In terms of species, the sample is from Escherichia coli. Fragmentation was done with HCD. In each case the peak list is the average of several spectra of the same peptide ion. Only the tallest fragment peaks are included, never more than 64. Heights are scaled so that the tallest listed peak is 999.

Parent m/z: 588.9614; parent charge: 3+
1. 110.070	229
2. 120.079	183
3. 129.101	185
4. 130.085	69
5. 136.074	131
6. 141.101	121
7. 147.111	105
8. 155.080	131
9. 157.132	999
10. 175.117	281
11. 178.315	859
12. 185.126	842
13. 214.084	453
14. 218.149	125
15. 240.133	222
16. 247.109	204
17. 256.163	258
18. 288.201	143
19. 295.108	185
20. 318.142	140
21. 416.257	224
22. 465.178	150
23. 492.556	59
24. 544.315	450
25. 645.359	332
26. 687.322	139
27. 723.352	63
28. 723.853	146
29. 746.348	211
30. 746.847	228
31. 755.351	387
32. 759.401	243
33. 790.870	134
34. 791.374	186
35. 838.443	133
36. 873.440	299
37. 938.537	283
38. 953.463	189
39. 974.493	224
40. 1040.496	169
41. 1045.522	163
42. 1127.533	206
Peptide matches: {"AIAPGYM[Oxidation]ATNNTQQLR": "99%"}
Formula: C74H121N23O25S | Share of listed intensity explained: 59% | Bond coverage: 11 of 15 | Protein match: 2-dehydro-3-deoxy-D-gluconate 5-dehydrogenase (kduD, P37769) | Organism: Escherichia coli
Interpreted peaks: 175.117 is y1; 288.201 is y2; 416.257 is y3; 544.315 is y4; 645.359 is y5; 759.401 is y6; 873.440 is y7; 974.493 is y8; 1045.522 is y9; 755.351 is y13++; 790.870 is y14++; 185.126 is b2; 256.163 is b3; 791.374 is b8; 723.352 is y13-CH4SO++; 746.348 is y13-H2O++; 157.132 is a2; 155.080 is int. PG; 318.142 is int. PGY; 465.178 is int. PGYM[Oxidation]; 136.074 is Y immonium; 746.847 is y13-H2O++ isotope